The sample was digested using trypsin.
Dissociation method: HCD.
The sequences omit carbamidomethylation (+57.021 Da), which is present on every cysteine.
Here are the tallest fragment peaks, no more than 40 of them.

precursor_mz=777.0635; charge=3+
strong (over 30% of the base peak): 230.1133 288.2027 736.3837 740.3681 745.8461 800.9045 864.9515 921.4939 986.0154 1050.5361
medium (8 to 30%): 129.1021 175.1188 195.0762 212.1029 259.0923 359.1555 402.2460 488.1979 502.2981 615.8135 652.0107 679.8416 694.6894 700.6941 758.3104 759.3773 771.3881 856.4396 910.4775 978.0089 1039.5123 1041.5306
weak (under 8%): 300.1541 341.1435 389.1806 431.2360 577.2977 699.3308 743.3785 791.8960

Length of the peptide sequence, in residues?
Residue count: 20.

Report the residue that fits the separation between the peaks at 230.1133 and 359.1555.
The observed gap, 129.0422, agrees with the residue mass of glutamate (E), 129.0426.

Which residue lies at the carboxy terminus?
Arginine, written R.

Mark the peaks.
175.1188 [y1], 402.2460 [y4], 615.8135 [y11(2+)], 679.8416 [y12(2+)], 736.3837 [y13(2+)], 800.9045 [y14(2+)], 864.9515 [y15(2+)], 921.4939 [y16(2+)], 986.0154 [y17(2+)], 1050.5361 [y18(2+)], 700.6941 [y18(3+)], 743.3785 [y19(3+)], 230.1133 [b2], 359.1555 [b3], 488.1979 [b4], 791.8960 [y14-H2O(2+)], 1041.5306 [y18-H2O(2+)], 212.1029 [b2-H2O], 341.1435 [b3-H2O], 771.3881 [precursor-NH3(3+)], 259.0923 [int. EE], 300.1541 [int. EVA]

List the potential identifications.
#1 TQEELKELQAERQSQEVAGR 99%